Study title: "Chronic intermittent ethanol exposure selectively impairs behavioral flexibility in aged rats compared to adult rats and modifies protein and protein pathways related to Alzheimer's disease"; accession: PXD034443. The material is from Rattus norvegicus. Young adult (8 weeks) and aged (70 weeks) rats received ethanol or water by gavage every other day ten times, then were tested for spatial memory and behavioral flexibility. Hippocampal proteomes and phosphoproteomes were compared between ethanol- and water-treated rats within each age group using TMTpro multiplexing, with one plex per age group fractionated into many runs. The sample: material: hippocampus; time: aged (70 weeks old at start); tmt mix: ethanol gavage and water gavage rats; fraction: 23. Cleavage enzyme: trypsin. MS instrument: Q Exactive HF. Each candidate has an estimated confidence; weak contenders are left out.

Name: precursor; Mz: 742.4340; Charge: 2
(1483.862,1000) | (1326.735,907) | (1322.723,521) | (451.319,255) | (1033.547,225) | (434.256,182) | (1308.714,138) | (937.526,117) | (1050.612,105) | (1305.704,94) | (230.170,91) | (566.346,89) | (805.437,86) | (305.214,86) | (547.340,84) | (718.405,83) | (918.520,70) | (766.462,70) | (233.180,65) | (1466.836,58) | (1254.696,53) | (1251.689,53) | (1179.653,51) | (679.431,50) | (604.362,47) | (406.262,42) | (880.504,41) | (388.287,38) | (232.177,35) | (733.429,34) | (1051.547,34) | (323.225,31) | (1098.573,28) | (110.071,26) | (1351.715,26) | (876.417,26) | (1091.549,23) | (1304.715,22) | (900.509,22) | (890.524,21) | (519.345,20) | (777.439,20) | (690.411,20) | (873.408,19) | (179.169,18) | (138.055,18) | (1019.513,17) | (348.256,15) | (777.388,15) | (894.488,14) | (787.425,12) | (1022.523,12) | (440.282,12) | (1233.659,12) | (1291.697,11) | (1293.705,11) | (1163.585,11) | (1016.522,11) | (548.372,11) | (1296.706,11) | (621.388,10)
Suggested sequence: [TMTpro]-ELGNSLDK[TMTpro]
ID confidence: high, 99%
Close rivals: none
Formula: C52[13C]14H112N12[15N]4O21
Theoretical neutral mass: 1482.8539 Da
Precursor mass error: -0.3 ppm
Matched intensity: 52%
Backbone bonds with an ion: 7 of 7
From protein: U4/U6 small nuclear ribonucleoprotein Prp31 (Prpf31, A6KS26)
Precursor neutral mass: 1482.853 Da
Fragment assignments: 305.214: whole tag; 406.262: a1; 434.256: b1; 451.319: y1; 519.345: a2; 547.340: b2; 566.346: y2; 604.362: b3; 679.431: y3; 690.411: a4; 718.405: b4; 733.429: parent-H2O 2+; 766.462: y4; 777.439: a5; 787.425: b5-H2O; 805.437: b5; 880.504: y5; 890.524: a6; 900.509: b6-H2O; 918.520: b6; 937.526: y6; 1016.522: b7-NH3; 1033.547: b7; 1050.612: y7; 1483.862: parent